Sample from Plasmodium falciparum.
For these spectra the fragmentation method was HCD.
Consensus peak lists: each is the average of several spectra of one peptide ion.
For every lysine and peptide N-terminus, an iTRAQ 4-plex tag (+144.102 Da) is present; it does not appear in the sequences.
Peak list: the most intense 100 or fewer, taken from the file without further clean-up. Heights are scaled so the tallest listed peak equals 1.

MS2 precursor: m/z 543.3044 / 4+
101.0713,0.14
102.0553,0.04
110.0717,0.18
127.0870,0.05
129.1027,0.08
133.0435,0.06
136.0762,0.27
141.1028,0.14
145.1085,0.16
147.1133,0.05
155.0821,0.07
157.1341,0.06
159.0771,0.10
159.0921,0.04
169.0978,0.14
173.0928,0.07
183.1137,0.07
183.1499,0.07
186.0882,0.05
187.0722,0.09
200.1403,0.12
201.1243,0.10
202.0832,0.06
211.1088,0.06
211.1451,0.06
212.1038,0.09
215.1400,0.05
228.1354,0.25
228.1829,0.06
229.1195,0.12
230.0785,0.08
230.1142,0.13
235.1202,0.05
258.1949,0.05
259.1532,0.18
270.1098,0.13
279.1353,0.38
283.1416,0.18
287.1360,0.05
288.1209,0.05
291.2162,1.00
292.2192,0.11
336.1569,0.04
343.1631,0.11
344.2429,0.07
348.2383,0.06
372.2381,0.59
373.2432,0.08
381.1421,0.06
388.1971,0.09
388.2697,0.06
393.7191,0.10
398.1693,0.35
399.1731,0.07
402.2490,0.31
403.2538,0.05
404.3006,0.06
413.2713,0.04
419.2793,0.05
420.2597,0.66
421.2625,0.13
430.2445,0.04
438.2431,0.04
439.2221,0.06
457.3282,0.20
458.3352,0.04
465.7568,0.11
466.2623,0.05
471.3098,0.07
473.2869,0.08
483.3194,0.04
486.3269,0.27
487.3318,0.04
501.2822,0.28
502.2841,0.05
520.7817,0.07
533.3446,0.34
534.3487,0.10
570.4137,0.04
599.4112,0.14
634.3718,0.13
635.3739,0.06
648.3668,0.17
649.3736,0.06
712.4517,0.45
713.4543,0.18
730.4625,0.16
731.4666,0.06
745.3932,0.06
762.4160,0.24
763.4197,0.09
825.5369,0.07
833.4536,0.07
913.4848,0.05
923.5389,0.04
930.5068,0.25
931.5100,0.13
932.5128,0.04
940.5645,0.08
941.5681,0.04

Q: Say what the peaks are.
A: 291.2162 (y1+ +K), 420.2597 (y2+ +E), 533.3446 (y3+ +L), 648.3668 (y4+ +D), 762.4160 (y5+ +N), 833.4536 (y6+ +A), 930.5068 (y7+ +P), 465.7568 (y7++), 259.1532 (b1+ +N), 372.2381 (b2+ +L), 712.4517 (b5+ +LIN), 825.5369 (b6+ +L), 940.5645 (b7+ +D), 402.2490 (y2-H2O+), 745.3932 (y5-NH3+), 913.4848 (y7-NH3+), 520.7817 (y8-H2O++), 923.5389 (b7-NH3+), 344.2429 (a2+), 457.3282 (a3+), 141.1028 (internal PA-CO), 155.0821 (internal AT-H2O), 159.0771 (internal DA-CO), 169.0978 (internal PA), 173.0928 (internal AT), 186.0882 (internal AN), 187.0722 (internal DA), 200.1403 (internal IN-CO), 201.1243 (internal LD-CO), 202.0832 (internal ND-CO), 212.1038 (internal TQ-H2O), 228.1354 (internal IN), 229.1195 (internal LD), 230.0785 (internal ND), 230.1142 (internal TQ), 270.1098 (internal DAT-H2O), 283.1416 (internal PAN), 288.1209 (internal DAT), 343.1631 (internal NLD), 398.1693 (internal PAND), 101.0713 (Q immonium), 102.0553 (E immonium), 145.1085 (whole tag), 292.2192 (y1+ 13C), 373.2432 (b2+ 13C), 399.1731 (internal PAND 13C), 403.2538 (y2-H2O+ 13C), 421.2625 (y2+ 13C), 458.3352 (a3+ 13C), 466.2623 (y7++ 13C), 534.3487 (y3+ 13C), 649.3736 (y4+ 13C), 713.4543 (b5+ 13C), 763.4197 (y5+ 13C), 931.5100 (y7+ 13C), 932.5128 (y7+ 13C2), 941.5681 (b7+ 13C)

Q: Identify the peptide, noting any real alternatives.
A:
1. NLLINLDATQPANDLEK: 0.99

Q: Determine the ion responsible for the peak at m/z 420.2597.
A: m/z 420.2597, ion y2+, the last 2 residues (EK), charge 1+.

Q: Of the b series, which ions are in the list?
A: b1, b2, b5, b6 and b7.

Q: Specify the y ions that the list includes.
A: y1, y2, y3, y4, y5, y6 and y7.

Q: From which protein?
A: Adenylate kinase 1 (AK1, Q8IJV6), residues 218 to 234.